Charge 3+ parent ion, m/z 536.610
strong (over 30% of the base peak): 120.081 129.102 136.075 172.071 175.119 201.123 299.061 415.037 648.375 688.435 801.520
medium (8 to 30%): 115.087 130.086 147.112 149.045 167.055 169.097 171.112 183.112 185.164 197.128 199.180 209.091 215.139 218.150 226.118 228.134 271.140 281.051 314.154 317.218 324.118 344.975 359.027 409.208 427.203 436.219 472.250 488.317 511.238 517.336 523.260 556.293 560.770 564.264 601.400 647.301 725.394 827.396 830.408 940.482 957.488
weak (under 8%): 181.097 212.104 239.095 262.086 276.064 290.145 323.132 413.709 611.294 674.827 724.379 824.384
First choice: AAVQTTC[Carbamidomethyl]DLMSLVAK (prob. 0.90)
Molecular formula: C67H118N18O23S2
Theoretical neutral mass: 1606.8059 Da
Explained intensity: 23%
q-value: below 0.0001
Protein match: Phosphorylase b kinase regulatory subunit alpha, skeletal muscle isoform (Phka1, P18826)
Location: 692-706
Residues whose order the peaks leave open: A1-L9, S11-L12
Labelled peaks:
a2: 115.087
y1-18: 129.102
y1-17: 130.086
y1: 147.112
y2-17: 201.123
y2: 218.150
y3: 317.218
y5: 517.336
y10-17^2: 560.770
y11-17^2: 611.294
y6: 648.375
y12-18^2: 674.827

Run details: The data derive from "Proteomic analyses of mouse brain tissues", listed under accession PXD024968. The specimen is from Mus musculus. Peptides were produced with trypsin as the protease. Instrument and fragmentation method: Q Exactive HF, HCD.